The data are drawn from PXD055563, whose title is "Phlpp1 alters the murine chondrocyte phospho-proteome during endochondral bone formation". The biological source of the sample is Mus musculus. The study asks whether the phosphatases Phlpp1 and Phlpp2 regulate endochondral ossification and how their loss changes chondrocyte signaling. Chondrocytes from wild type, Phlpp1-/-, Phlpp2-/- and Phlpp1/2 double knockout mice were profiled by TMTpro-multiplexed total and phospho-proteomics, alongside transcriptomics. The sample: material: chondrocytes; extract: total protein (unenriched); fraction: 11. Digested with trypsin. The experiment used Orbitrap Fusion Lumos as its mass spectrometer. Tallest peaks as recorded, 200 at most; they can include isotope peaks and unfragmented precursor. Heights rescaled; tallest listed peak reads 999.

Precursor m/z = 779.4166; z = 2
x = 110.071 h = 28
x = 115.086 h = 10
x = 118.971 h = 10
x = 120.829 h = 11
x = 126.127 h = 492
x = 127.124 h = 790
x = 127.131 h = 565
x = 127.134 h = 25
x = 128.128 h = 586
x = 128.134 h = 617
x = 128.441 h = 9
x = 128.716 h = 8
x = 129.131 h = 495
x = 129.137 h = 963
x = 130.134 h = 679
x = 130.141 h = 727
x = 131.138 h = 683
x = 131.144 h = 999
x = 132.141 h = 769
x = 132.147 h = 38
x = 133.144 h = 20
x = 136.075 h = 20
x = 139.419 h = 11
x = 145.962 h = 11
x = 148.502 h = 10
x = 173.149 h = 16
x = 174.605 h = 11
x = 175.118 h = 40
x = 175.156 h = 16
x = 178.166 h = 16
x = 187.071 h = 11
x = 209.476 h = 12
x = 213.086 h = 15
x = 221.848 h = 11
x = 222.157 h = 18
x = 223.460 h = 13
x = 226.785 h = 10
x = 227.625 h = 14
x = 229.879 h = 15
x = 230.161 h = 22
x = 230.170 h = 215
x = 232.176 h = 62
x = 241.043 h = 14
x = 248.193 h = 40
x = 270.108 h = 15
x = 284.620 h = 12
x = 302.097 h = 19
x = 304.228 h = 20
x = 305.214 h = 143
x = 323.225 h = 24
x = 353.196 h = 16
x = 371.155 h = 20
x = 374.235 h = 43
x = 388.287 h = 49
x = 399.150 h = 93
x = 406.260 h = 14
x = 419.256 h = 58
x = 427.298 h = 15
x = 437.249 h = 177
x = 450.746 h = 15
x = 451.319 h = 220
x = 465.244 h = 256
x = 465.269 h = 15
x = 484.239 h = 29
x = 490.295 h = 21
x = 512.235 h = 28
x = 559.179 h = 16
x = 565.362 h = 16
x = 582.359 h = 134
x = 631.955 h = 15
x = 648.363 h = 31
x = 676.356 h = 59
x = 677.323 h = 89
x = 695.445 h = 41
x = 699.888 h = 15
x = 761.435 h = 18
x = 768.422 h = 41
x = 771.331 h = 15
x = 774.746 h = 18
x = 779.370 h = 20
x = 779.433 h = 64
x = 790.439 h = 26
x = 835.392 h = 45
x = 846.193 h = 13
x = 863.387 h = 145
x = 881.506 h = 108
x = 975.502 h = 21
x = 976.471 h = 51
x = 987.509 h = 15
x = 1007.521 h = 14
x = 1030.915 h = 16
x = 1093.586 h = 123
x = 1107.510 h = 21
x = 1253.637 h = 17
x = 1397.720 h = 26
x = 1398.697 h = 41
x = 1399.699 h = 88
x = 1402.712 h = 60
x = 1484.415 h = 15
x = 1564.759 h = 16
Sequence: (tmtpro)-C(cam)PDGEIMK(tmtpro)
Conf.: 0.99
Mods: a TMTpro tag on the N-terminus, carbamidomethylation on C1 and a TMTpro tag on K8
Theoretical neutral mass: 1556.8188 Da
Mass error: -0.1 ppm
Explained intensity: 86%
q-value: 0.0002
Measured neutral mass: 1556.819 Da
Fragment assignments: y1 451.319; y2 582.359; y3 695.445; y5 881.506; y7 1093.586; b1 465.244; b3 677.323; b5 863.387; b6 976.471; b7 1107.510; a1 437.249; a5 835.392; internal GE 187.071; internal PD 213.086; internal PDG 270.108; internal DGE 302.097; internal PDGE 399.150; internal PDGEI 512.235; whole tag 305.214; reporter 126.127; reporter 127.124; reporter 127.131; reporter 127.134; reporter 128.128; reporter 128.134; reporter 129.131; reporter 129.137; reporter 130.134; reporter 130.141; reporter 131.138; reporter 131.144; reporter 132.141; reporter 132.147; reporter 133.144